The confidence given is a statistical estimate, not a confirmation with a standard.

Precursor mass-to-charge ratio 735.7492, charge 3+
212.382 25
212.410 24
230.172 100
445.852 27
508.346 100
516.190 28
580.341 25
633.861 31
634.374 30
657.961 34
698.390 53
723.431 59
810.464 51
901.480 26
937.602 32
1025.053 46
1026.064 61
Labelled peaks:
- y2, 508.346
- y4, 723.431
- y5, 810.464
- b3, 937.602
- b6^2+, 633.861
- b7^2+, 698.390
Best candidate: [TMTpro]-K[TMTpro]AESQNESSQGK[TMTpro] [0.90]
Modified residues: a TMTpro tag on the N-terminus, a TMTpro tag on K1 and a TMTpro tag on K12; Chemical formula: C74[13C]21H160N20[15N]6O32; Protein match: Serine/threonine-protein kinase tousled-like 1 (Tlk1, Q8C0V0); Location: 126-137; Taxon: Mus musculus

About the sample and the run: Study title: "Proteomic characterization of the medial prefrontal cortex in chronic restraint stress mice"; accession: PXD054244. Organism: Mus musculus. The sample: material: medial prefrontal cortex. enzyme=trypsin. Mass spectrometer: Orbitrap Fusion Lumos.